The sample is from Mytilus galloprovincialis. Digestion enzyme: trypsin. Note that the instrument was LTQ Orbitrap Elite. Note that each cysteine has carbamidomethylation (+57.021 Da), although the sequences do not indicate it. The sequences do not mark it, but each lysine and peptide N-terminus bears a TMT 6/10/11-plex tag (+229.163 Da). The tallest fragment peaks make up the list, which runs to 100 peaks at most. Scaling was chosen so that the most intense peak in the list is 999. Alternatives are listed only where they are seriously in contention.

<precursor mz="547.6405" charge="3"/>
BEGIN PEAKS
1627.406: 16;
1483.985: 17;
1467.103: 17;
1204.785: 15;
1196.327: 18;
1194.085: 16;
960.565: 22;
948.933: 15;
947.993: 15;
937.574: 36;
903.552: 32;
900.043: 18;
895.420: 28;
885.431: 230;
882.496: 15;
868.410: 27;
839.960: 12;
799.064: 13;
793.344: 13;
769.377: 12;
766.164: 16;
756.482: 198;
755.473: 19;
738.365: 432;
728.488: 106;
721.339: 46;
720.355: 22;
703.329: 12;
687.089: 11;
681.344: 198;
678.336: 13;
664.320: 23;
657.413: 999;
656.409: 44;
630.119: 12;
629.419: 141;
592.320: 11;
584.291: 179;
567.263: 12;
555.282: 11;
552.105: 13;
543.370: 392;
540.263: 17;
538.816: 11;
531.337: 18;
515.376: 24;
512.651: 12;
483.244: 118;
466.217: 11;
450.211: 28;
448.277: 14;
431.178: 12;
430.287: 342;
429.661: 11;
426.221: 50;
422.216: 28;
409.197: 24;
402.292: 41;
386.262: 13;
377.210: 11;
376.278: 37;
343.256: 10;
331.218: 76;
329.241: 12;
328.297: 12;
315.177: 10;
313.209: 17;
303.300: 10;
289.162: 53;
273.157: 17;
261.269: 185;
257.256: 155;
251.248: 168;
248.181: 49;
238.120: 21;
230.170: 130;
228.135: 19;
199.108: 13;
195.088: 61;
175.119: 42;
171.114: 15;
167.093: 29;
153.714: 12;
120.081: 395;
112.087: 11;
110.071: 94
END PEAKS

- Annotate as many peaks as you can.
  110.071 (H immonium), 112.087 (R-NH3 immonium), 120.081 (F immonium), 167.093 (int. GH-CO), 171.114 (int. PT-CO), 175.119 (y1), 195.088 (int. GH), 199.108 (int. PT), 228.135 (int. LN), 230.170 (cleaved tag), 289.162 (y3), 331.218 (b1), 402.292 (a2), 409.197 (y4-NH3), 426.221 (y4), 430.287 (b2), 450.211 (int. PTGHG), 466.217 (y5-NH3), 483.244 (y5), 515.376 (a3), 543.370 (b3), 567.263 (y6-NH3), 584.291 (y6), 629.419 (a4), 657.413 (b4), 664.320 (y7-NH3), 681.344 (y7), 720.355 (y8-H2O), 721.339 (y8-NH3), 728.488 (a5), 738.365 (y8), 756.482 (b5), 868.410 (y9-NH3), 885.431 (y9), 903.552 (b6), 960.565 (b7)

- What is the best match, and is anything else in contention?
  TVLNVFGPTGHGGR
Reliability: 99%
Other contenders: n/a

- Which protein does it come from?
  EF-hand domain-containing family member C2 (MGAL_10B086786, A0A8B6FB46), residues 313 to 326 (not unique: other genes encoding it, 1).